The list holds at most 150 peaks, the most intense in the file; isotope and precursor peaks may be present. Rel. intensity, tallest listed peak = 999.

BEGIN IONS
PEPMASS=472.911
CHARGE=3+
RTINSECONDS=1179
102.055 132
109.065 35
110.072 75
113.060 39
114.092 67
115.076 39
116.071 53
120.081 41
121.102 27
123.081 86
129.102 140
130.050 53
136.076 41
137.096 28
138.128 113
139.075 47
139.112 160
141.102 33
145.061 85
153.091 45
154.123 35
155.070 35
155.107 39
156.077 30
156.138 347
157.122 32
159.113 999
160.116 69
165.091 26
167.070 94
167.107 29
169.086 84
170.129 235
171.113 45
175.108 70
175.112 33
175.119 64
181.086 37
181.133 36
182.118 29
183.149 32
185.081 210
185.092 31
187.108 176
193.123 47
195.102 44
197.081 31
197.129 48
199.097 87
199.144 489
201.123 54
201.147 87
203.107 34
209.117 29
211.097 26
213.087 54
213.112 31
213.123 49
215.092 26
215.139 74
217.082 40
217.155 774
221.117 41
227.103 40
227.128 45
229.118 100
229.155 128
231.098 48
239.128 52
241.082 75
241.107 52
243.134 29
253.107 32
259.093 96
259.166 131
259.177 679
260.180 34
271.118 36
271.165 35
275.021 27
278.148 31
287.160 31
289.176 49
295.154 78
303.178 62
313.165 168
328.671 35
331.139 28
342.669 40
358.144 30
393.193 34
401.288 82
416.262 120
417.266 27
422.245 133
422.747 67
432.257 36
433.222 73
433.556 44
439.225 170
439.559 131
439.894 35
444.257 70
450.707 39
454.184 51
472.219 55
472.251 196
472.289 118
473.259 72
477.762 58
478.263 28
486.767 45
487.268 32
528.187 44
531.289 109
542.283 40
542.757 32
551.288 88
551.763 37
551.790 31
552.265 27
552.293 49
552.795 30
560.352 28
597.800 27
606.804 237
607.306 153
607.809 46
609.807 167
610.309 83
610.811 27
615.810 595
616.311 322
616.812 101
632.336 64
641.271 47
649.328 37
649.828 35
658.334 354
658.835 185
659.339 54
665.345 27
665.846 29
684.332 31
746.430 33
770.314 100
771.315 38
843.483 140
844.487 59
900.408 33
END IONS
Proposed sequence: SVEEEPWKREK
Certainty: 99%
Chemical formula: C62H97N17O21; Share of listed intensity explained: 28%; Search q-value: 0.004; Observed mass: 1415.711 Da; Order not fixed by the main ion series: R9-K11
Marked peaks: 432.26 is y3, 560.35 is y4, 746.43 is y5, 843.48 is y6, 422.25 is y6++, 486.77 is y7++, 551.29 is y8++, 615.81 is y9++, 665.35 is y10++, 187.11 is b2, 129.10 is y1-H2O, 477.76 is y7-H2O++, 542.28 is y8-H2O++, 606.80 is y9-H2O++, 159.11 is a2, 102.06 is imm. E, 160.12 is a2 13C, 422.75 is y6++ 13C, 478.26 is y7-H2O++ 13C, 487.27 is y7++ 13C, 551.79 is y8++ 13C, 607.31 is y9-H2O++ 13C, 607.81 is y9-H2O++ 13C2, 616.31 is y9++ 13C, 616.81 is y9++ 13C2, 665.85 is y10++ 13C, 844.49 is y6 13C

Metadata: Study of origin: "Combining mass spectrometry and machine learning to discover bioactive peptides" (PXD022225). This sample is of Mus musculus origin. Experimental condition: material: brain; strain: C57BL/KS; genotype: Lepr db/+; health: lean control; time: age 15 weeks. Measurement was carried out with no protease digestion. Fragmentation type: HCD.